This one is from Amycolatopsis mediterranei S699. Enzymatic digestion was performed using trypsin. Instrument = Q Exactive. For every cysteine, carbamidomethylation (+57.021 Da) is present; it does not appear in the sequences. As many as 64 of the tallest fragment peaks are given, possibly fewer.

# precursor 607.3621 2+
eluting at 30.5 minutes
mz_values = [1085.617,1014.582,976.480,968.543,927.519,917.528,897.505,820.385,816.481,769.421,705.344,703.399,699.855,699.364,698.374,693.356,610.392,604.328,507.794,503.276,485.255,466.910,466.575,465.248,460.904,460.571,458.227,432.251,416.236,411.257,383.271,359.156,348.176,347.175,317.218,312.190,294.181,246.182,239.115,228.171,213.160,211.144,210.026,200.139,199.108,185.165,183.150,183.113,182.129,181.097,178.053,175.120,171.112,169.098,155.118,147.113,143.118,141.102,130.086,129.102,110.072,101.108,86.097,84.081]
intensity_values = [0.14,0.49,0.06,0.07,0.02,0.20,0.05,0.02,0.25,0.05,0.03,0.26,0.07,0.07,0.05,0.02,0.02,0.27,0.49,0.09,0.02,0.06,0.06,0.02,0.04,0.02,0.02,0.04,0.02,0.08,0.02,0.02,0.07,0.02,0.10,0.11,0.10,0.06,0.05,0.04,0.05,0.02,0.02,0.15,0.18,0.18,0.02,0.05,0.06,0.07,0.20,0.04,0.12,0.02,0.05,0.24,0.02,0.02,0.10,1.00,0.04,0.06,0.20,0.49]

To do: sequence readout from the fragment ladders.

For the precursor at m/z 607.3621 in charge state 2+, the neutral mass is 1212.710 Da.

In the y series, reading runs from the C-terminus and begins at water plus a proton (19.018):
y1 147.113: +128.095 = K
y2 246.182: +99.069 = V
y3 317.218: +71.036 = A
y? 604.328: +287.110 = a gap, perhaps T + W
y? 703.399: +99.071 = V
y? 816.481: +113.082 = L/I
y? 917.528: +101.047 = T
y? 1014.582: +97.054 = P
y? 1085.617: +71.035 = A
From the end of the y ladder to the whole peptide (MH+): 128.10 = K

b series, read from the N-terminus, beginning at a proton (1.007):
b2 200.139: +199.132 = a gap, perhaps A + K
b? 610.392: +410.253 = a gap, left open
b? 897.505: +287.113 = a gap, perhaps T + W
b? 968.543: +71.038 = A
Gap from the last b ion to MH+ - H2O: 227.16 = a gap, perhaps K + V

Putting the steps together: KAPTLV<287.113>AVK. This is not a full sequence. Each L may be isoleucine.

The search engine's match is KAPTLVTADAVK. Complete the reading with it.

287.113 Da is TAD, whose residues add up to 287.112.
Total: 1212.708 Da calculated, 1212.710 Da from the precursor.

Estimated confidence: high
Peak annotations:
m/z 84.081: K-NH3 immonium
m/z 86.097: L/I immonium
m/z 101.108: a1
m/z 129.102: y1-H2O
m/z 130.086: y1-NH3
m/z 141.102: int AP-CO
m/z 143.118: int AV-CO
m/z 147.113: y1
m/z 169.098: int AP
m/z 171.112: int AV
m/z 181.097: int PT-H2O
m/z 182.129: b2-H2O
m/z 183.113: b2-NH3
m/z 185.165: int LV-CO
m/z 199.108: int PT
m/z 200.139: b2
m/z 213.160: int LV
m/z 228.171: y2-H2O
m/z 246.182: y2
m/z 294.181: int PTL-H2O
m/z 312.190: int PTL
m/z 317.218: y3
m/z 359.156: int TADA
m/z 411.257: int PTLV
m/z 507.794: y10++
m/z 604.328: y6
m/z 610.392: b6
m/z 703.399: y7
m/z 816.481: y8
m/z 897.505: b9
m/z 917.528: y9
m/z 968.543: b10
m/z 1014.582: y10
m/z 1085.617: y11